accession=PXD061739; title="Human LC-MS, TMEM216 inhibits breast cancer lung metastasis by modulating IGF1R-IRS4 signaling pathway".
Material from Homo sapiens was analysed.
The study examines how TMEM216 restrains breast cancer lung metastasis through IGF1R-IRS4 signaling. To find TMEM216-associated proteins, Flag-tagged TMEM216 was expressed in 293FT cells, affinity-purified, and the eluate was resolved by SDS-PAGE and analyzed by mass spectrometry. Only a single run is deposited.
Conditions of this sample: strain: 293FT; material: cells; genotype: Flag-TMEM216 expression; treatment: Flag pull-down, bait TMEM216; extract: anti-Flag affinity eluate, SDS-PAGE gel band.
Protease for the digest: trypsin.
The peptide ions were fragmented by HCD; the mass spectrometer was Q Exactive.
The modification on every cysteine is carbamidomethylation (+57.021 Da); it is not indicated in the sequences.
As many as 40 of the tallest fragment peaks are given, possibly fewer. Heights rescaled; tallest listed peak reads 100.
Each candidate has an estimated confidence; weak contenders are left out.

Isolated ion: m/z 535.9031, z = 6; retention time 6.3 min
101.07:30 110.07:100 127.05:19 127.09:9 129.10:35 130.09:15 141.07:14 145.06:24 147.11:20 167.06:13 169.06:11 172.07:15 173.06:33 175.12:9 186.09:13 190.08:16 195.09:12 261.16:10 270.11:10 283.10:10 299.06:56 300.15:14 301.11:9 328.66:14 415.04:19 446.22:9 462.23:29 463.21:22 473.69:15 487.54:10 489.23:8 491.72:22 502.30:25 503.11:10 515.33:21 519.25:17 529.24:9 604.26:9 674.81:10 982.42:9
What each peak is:
147.11: y1
261.16: y3
462.23: y6
300.15: y7^2+
328.66: y8^2+
463.21: y11^2+
982.42: y12
491.72: y12^2+
173.06: b2
301.11: b3
129.10: y1-H2O
130.09: y1-NH3
604.26: y15-NH3^2+
283.10: b3-H2O
145.06: a2
172.07: int GGG
186.09: int GQ
195.09: int GH
270.11: int PGD
101.07: Imm-Q
110.07: Imm-H
Putative IDs: {"DGQGTAGGHGSGGGQRPGGGHGSGGGQGPGDGHGSGGGK": "60%"}
Observed mass: 3209.375 Da